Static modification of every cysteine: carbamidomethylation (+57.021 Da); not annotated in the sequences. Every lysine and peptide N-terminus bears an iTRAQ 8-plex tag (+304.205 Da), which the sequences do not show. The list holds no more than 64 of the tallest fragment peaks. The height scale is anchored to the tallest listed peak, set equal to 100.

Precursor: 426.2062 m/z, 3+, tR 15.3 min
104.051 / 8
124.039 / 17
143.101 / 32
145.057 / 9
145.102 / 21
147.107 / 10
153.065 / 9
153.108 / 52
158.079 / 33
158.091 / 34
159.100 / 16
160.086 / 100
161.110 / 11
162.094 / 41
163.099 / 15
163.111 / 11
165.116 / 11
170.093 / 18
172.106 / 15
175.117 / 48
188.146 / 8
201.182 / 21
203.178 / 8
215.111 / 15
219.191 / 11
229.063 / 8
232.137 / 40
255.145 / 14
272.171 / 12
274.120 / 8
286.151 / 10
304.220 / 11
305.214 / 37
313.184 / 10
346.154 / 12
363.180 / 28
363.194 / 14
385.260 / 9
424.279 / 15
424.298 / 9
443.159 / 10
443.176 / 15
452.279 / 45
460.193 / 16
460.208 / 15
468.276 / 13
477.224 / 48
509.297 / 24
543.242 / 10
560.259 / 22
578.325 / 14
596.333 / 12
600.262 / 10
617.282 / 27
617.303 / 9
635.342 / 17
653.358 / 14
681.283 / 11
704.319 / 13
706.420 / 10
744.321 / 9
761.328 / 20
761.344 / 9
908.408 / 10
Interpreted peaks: [(175.117, "y_1 +R"), (232.137, "y_2 +G"), (363.180, "y_3 +M"), (477.224, "y_4 +N"), (681.283, "y_6 +GM(+15.99)"), (452.279, "b_1 +F"), (509.297, "b_2 +G"), (596.333, "b_3 +S"), (653.358, "b_4 +G"), (158.091, "y_1-NH3"), (215.111, "y_2-NH3"), (346.154, "y_3-NH3"), (460.193, "y_4-NH3"), (560.259, "y_5-CH4SO"), (617.282, "y_6-CH4SO"), (578.325, "b_3-H2O"), (635.342, "b_4-H2O"), (424.279, "a_1"), (104.051, "imm(M)"), (305.214, "whole tag")]
Leading candidate: FGSGM(+15.99)NMGR
Posterior probability: 0.99
Could also be: none
Modified residues: oxidation on M5
Chemical formula: C45[13C]7H85N16[15N]O16S2
Monoisotopic mass: 1275.6007 Da
Precursor mass error: -3.1 ppm
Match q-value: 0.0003
Protein match: Heterogeneous nuclear ribonucleoprotein M (Hnrnpm, Q9D0E1)

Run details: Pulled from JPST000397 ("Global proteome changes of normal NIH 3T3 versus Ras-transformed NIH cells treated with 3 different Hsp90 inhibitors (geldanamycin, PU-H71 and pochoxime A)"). The analysed material came from Mus musculus. Sample conditions: material: cultured fibroblast cells; time: 24 h treatment; medium: DMEM with 10% fetal bovine serum; mixed in run: normal NIH-3T3 and Ras-transformed NIH-3T3 cells treated with vehicle (DMSO), geldanamycin, PU-H71 or pochoxime A. Proteolysis: trypsin. Note that the instrument was TripleTOF 5600.